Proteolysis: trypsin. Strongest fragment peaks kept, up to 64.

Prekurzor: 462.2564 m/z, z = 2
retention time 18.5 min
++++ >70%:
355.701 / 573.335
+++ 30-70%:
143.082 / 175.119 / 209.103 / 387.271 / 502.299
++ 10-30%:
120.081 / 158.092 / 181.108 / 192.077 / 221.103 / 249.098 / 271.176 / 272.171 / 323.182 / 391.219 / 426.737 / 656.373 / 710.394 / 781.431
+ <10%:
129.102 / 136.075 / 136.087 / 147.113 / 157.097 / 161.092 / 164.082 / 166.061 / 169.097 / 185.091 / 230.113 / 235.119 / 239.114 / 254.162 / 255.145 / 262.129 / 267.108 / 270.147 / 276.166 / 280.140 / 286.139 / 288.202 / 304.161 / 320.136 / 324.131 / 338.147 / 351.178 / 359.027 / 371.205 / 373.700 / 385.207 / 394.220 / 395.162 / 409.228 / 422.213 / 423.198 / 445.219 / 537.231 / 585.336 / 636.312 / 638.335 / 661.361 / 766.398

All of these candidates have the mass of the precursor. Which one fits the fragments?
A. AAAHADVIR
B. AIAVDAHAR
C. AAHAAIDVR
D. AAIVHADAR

Choice A (AAAHADVIR).

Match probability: 0.99
Annotated peaks: 175.119 (y1), 288.202 (y2), 387.271 (y3), 502.299 (y4), 573.335 (y5), 710.394 (y6), 355.701 (y6++), 781.431 (y7), 391.219 (y7++), 426.737 (y8++), 143.082 (b2), 351.178 (b4), 422.213 (b5), 636.312 (b7), 158.092 (y1-NH3), 271.176 (y2-NH3), 323.182 (a4), 394.220 (a5), 181.108 (int AH-CO), 209.103 (int AH), 280.140 (int AAH), 286.139 (int ADV), 324.131 (int HAD), 423.198 (int HADV)